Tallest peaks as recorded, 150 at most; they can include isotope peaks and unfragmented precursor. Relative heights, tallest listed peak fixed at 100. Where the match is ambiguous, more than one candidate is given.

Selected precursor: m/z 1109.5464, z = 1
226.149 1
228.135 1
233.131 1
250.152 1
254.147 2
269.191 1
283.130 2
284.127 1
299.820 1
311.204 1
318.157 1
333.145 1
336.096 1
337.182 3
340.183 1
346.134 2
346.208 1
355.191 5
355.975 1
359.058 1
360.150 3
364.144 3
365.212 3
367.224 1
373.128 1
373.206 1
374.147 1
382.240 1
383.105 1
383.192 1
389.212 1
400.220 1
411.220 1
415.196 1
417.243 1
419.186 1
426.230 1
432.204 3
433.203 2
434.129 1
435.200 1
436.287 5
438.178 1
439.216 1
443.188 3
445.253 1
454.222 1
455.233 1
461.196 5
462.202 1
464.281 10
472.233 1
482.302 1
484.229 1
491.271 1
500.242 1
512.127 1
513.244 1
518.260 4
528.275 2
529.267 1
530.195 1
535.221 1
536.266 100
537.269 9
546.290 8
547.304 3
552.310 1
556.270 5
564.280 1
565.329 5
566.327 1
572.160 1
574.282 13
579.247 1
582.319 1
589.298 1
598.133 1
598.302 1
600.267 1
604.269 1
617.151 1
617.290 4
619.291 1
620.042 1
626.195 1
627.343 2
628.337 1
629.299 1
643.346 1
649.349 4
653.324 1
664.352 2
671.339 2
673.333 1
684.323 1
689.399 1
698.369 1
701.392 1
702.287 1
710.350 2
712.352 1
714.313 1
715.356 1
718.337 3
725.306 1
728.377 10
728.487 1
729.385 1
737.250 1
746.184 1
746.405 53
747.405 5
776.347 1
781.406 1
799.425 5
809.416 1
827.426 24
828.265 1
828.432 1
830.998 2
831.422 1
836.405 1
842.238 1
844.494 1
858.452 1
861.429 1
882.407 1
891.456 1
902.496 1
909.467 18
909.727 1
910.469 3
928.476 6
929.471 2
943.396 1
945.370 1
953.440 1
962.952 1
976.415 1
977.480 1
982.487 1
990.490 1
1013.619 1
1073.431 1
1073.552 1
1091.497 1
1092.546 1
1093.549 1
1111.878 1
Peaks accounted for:
* 254.147 = internal-PGV
* 283.130 = y(2)
* 355.191 = internal-PGVT
* 364.144 = b(3)
* 365.212 = internal-PLPG
* 433.203 = a(4)
* 439.216 = y(4)
* 461.196 = b(4)
* 462.202 = b(4) isotope
* 464.281 = internal-PLPGV
* 518.260 = y(5)-18
* 536.266 = y(5)
* 537.269 = y(5) isotope
* 546.290 = a(5)
* 556.270 = b(5)-18
* 565.329 = internal-PLPGVT
* 566.327 = internal-PLPGVT isotope
* 574.282 = b(5)
* 643.346 = a(6)
* 649.349 = y(6)
* 653.324 = b(6)-18
* 671.339 = b(6)
* 710.350 = b(7)-18
* 728.377 = b(7)
* 729.385 = b(7) isotope
* 746.405 = y(7)
* 747.405 = y(7) isotope
* 799.425 = a(8)
* 809.416 = b(8)-18
* 827.426 = b(8)
* 828.432 = b(8) isotope
* 891.456 = y(8)-18
* 909.467 = y(8)
* 910.469 = y(8) isotope
* 928.476 = b(9)
* 929.471 = b(9) isotope
* 1092.546 = prec-17
* 1093.549 = prec-17 isotope
Proposed peptide: EAYPLPGVTY (0.99)
Modified residues: none; Precursor error: -4.5 ppm; Matched intensity: 77%; Bond coverage: 8 of 9; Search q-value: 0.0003; Species: Homo sapiens; Observed mass: 1108.539 Da; Stretches of unproven order: E1-A2

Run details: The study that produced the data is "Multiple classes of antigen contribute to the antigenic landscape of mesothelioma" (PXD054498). The biological material was derived from Homo sapiens. The study maps the HLA class I immunopeptidome of mesothelioma to find candidate vaccine antigens such as cancer-testis antigens, endogenous retrovirus peptides and modified peptides. This deposit holds four pleural effusion cell samples, one per patient with epithelioid mesothelioma, each analysed once; there is no control group. The sample: material: pleural effusion cells; clinical group: epithelioid malignant pleural mesothelioma; extract: HLA class I peptides (W6/32 immunoprecipitation). The peptides were analyzed without enzymatic digestion. The peptides were measured on Bruker Daltonics timsTOF series.